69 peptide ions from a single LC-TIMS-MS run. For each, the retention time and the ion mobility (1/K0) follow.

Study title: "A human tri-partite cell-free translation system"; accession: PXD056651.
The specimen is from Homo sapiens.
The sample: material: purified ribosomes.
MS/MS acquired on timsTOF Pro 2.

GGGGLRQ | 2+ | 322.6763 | 6.4 min | 0.705
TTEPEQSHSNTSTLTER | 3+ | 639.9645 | 17.0 min | 0.830
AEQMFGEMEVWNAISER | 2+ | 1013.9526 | 98.7 min | 1.170
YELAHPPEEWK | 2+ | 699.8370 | 48.9 min | 0.992
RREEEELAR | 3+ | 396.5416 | 9.1 min | 0.733
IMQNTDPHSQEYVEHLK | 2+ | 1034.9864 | 36.1 min | 1.184
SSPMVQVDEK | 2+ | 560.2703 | 29.9 min | 0.857
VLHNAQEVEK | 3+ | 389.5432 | 11.4 min | 0.723
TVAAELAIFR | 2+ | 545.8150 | 79.3 min | 0.897
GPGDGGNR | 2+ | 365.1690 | 0.6 min | 0.691
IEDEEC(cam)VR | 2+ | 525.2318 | 16.7 min | 0.836
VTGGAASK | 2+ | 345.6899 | 2.3 min | 0.672
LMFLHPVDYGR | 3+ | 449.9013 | 67.9 min | 0.814
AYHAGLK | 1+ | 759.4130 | 9.9 min | 1.109
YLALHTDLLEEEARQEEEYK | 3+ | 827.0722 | 70.5 min | 1.050
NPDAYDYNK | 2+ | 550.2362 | 18.6 min | 0.852
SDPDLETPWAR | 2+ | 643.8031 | 61.8 min | 0.901
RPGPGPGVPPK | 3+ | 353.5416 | 11.2 min | 0.743
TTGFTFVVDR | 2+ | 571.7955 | 68.3 min | 0.882
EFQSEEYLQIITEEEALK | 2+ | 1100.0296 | 99.1 min | 1.213
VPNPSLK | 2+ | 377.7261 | 23.0 min | 0.728
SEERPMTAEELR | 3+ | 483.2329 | 26.8 min | 0.767
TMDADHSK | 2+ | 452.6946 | 4.3 min | 0.767
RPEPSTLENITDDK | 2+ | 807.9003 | 39.6 min | 1.041
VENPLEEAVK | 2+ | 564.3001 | 56.4 min | 0.907
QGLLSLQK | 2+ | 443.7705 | 49.0 min | 0.781
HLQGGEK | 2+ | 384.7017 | 1.0 min | 0.735
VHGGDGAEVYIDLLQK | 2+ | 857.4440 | 73.6 min | 1.079
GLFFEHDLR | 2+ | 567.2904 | 61.1 min | 0.913
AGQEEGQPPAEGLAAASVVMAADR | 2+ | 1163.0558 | 81.9 min | 1.258
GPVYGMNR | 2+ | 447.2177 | 24.2 min | 0.792
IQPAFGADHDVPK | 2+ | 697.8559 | 39.4 min | 1.022
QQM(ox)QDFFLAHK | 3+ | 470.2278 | 44.5 min | 0.745
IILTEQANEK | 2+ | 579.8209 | 33.7 min | 0.898
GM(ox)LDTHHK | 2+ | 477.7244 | 6.5 min | 0.788
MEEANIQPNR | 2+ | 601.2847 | 24.0 min | 0.871
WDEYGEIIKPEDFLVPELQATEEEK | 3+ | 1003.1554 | 104.0 min | 1.048
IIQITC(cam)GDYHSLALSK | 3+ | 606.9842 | 66.7 min | 0.863
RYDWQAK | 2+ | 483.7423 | 17.7 min | 0.827
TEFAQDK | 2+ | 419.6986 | 12.3 min | 0.747
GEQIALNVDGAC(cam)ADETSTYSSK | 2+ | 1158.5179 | 59.3 min | 1.222
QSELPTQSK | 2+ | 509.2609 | 16.4 min | 0.830
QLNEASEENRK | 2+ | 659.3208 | 9.0 min | 0.942
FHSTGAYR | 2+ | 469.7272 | 10.2 min | 0.764
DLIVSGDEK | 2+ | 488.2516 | 35.2 min | 0.814
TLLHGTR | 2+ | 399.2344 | 12.1 min | 0.767
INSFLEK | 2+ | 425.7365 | 39.1 min | 0.763
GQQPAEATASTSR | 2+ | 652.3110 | 11.3 min | 0.900
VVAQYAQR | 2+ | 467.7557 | 16.8 min | 0.801
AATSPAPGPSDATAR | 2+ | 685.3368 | 20.8 min | 0.934
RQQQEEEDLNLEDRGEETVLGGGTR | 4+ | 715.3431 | 52.5 min | 0.937
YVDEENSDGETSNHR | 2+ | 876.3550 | 10.2 min | 1.030
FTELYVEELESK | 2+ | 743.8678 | 74.6 min | 1.013
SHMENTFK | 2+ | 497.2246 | 12.0 min | 0.831
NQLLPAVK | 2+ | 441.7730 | 48.6 min | 0.814
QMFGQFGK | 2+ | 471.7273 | 47.9 min | 0.795
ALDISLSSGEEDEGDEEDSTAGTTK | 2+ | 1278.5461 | 60.4 min | 1.240
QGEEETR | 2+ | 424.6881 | 3.9 min | 0.761
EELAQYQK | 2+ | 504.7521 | 20.1 min | 0.827
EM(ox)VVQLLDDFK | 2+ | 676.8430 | 87.0 min | 0.959
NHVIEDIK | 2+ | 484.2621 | 20.2 min | 0.829
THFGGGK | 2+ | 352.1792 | 6.1 min | 0.707
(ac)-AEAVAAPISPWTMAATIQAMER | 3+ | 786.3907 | 106.0 min | 1.028
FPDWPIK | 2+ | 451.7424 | 75.9 min | 0.757
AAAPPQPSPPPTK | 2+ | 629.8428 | 26.8 min | 0.889
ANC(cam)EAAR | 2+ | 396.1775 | 4.1 min | 0.731
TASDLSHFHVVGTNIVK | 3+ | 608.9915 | 58.4 min | 0.870
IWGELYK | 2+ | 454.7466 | 55.2 min | 0.836
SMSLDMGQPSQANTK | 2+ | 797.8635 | 44.0 min | 1.010